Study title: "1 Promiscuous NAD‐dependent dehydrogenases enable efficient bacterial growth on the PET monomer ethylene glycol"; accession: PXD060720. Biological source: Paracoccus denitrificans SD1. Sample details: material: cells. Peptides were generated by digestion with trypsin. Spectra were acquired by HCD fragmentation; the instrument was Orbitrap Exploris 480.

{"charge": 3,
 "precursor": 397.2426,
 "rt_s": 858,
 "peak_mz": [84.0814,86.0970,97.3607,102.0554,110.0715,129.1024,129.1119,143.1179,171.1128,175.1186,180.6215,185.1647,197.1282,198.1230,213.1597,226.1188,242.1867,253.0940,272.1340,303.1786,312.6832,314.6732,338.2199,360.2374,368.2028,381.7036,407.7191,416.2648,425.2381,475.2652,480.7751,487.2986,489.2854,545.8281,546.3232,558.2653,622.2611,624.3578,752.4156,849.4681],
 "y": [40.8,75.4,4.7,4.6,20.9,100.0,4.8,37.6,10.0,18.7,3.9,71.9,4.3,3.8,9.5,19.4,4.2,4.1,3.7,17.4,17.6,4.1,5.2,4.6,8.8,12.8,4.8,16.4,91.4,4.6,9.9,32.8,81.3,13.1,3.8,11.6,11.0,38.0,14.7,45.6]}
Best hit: VIKPQHALQR
Estimated confidence: confident, 99%
Next best: none
Molecular formula: C53H92N18O13 | Calculated monoisotopic mass: 1188.7091 Da | Mass error: -2.6 ppm | Share of listed intensity explained: 74% | Protein: Acetolactate synthase (Pden_2169, A1B417) | Taxon: Paracoccus denitrificans | Measured neutral mass: 1188.706 Da | Order not fixed by the main ion series: none
Fragment matches: 84.08 [K-NH3 immonium], 86.10 [L/I immonium], 110.07 [H immonium], 129.11 [R immonium], 175.12 [y1], 185.16 [a2], 198.12 [int PQ-CO], 213.16 [b2], 226.12 [int PQ], 242.19 [int IK], 303.18 [y2], 312.68 [y5++], 368.20 [y6-NH3++], 416.26 [y3], 425.24 [y7++], 480.78 [y8-NH3++], 487.30 [y4], 489.29 [y8++], 545.83 [y9++], 624.36 [y5], 752.42 [y6], 849.47 [y7]